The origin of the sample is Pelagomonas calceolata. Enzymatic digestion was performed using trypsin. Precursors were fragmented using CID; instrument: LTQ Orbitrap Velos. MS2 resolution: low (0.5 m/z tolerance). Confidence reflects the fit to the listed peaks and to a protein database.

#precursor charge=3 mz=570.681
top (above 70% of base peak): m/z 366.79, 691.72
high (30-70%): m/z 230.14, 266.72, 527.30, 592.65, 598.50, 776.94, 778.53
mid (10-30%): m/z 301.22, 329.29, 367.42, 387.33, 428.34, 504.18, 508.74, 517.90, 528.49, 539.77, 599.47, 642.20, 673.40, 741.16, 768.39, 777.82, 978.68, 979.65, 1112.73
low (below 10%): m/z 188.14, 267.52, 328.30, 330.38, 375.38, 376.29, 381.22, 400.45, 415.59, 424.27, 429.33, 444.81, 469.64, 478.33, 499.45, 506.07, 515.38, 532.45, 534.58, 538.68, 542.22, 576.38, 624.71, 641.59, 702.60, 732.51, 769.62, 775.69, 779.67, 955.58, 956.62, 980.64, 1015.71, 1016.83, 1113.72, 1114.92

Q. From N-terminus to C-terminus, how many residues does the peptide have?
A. A total of 12 residues.

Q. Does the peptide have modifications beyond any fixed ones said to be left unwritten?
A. Yes, modified as follows: a TMT 6/10/11-plex tag on the N-terminus and a TMT 6/10/11-plex tag on K11.

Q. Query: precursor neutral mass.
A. (m/z − 1.00728) × 3 = 1709.021 Da.

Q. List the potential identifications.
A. [TMT6plex]-VVVAPPADAEK[TMT6plex]R
Assignment confidence: 99%

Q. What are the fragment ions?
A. y2++ (266.72); a1 or y6-H2O+++ (301.22); b1 (329.29); y4++ (366.79); a2 (400.45); y5++ (424.27); b2 (428.34); b2 M+1 (429.33); y7++ (508.74); y2-NH3 (515.38); b3 (527.30); b3 M+1 (528.49); y2 (532.45); y9++ (592.65); b4 (598.50); b4 M+1 (599.47); y10++ (642.20); y11++ (691.72); y4 (732.51); b11++ (768.39); b8 (978.68); b8 M+1 (979.65); y7 (1015.71); y8 (1112.73); y8 M+1 (1113.72)

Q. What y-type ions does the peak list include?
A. y2, y4, y5, y7, y8, y9, y10 and y11.

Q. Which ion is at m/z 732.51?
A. m/z 732.51: y4, the last 4 residues (AEKR), charge 1+.

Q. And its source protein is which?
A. isoleucine--tRNA ligase (PECAL_4P10830, A0A8J2SU92), residues 916 to 927.